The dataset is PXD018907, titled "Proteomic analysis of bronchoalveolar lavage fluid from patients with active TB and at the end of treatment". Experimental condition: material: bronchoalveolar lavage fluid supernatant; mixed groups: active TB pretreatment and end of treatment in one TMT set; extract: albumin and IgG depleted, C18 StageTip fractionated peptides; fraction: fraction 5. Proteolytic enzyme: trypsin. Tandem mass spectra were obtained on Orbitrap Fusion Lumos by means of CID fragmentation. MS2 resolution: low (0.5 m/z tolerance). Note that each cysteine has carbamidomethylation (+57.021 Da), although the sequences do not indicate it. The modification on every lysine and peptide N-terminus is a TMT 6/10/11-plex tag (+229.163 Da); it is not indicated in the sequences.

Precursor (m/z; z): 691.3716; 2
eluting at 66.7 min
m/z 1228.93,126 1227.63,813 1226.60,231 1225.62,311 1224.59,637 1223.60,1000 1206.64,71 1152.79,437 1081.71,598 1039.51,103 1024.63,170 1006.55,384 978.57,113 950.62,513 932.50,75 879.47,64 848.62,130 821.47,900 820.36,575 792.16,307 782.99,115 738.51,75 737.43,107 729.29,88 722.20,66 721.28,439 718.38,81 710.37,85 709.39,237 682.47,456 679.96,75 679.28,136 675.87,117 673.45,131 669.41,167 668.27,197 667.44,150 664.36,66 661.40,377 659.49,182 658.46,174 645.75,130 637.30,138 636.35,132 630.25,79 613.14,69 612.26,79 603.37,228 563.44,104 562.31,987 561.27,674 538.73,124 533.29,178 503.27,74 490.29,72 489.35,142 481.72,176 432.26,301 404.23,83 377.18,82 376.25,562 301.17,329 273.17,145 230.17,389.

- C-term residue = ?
  Lysine (K)

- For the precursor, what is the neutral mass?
  Using (m/z − 1.00728) × 2, the mass is 1380.729 Da.

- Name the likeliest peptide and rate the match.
  AMECVWK
Certainty: 99%

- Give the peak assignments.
  - a1, 273.17
- b1, 301.17
- y1, 376.25
- y1 M+1, 377.18
- a2, 404.23
- b2, 432.26
- a3, 533.29
- b3, 561.27
- y2, 562.31
- y2 M+1, 563.44
- y3, 661.40
- precursor-H2O²⁺, 682.47
- b4, 721.28
- b4 M+1, 722.20
- b5, 820.36
- y4, 821.47
- y5-H2O, 932.50
- y5, 950.62
- b6, 1006.55
- y6, 1081.71

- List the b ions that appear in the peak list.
  b1, b2, b3, b4, b5 and b6.

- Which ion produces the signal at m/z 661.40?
  Ion y3 is the peak at m/z 661.40: the last 3 residues (VWK), charge 1+.